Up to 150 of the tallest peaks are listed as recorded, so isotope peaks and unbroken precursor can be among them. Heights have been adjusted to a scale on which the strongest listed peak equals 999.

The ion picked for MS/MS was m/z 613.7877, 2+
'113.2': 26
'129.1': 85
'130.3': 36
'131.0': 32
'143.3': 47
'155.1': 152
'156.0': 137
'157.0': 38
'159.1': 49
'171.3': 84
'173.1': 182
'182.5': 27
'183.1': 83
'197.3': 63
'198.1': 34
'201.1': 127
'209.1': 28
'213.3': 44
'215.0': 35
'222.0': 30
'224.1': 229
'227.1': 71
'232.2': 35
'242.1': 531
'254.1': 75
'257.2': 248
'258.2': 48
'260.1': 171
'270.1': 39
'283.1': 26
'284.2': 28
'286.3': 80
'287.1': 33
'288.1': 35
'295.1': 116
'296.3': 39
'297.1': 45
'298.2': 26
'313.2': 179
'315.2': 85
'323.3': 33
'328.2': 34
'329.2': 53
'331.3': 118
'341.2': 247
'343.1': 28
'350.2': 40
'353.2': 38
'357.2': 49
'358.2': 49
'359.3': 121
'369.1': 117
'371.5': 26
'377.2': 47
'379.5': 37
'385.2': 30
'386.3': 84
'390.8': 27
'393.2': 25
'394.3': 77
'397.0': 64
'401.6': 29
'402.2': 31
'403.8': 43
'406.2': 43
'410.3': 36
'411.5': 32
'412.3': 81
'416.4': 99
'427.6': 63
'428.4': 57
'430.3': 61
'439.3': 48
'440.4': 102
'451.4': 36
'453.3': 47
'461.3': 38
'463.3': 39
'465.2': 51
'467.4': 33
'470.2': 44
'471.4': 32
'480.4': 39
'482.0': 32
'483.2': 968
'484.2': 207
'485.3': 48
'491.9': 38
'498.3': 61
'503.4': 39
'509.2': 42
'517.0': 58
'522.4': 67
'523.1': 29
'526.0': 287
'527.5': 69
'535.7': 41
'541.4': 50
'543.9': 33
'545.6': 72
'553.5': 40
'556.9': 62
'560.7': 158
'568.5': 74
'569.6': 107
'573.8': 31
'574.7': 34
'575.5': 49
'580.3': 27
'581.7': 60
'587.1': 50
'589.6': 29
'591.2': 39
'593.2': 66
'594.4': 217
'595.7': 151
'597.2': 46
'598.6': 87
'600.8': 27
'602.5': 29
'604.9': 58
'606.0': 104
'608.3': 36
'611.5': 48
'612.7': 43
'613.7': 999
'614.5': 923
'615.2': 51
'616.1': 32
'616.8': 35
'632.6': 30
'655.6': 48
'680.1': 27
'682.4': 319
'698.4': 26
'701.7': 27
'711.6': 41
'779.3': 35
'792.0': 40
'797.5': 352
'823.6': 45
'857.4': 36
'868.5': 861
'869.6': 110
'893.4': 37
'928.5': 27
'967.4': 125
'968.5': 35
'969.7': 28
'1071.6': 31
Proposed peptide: ASTVADAQPETH (very strong)
Elemental formula: C50H79N15O21 | Calculated mass: 1225.5575 Da | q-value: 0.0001 | Order not shown by the fragments: A1-S2, A7-Q8
Peak assignments:
159.1  b(2)
232.2  a(3)
242.1  b(3)-H2O
257.2  y(2)
260.1  b(3)
331.3  a(4)
341.2  b(4)-H2O
359.3  b(4)
386.3  y(3)
402.2  a(5)
412.3  b(5)-H2O
430.3  b(5)
483.2  y(4)
484.2  y(4) 13C
594.4  y(5)-NH3
682.4  y(6)
797.5  y(7)
868.5  y(8)
869.6  y(8) 13C
967.4  y(9)
968.5  y(9) 13C
1071.6  b(11)

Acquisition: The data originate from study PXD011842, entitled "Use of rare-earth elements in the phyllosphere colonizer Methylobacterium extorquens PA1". Sample from Methylorubrum extorquens PA1. Sample details: strain: PA1; material: bacterial cells. Cleaved with trypsin. Spectra were recorded on Orbitrap Fusion using HCD fragmentation. Fragment tolerance: 0.5 m/z.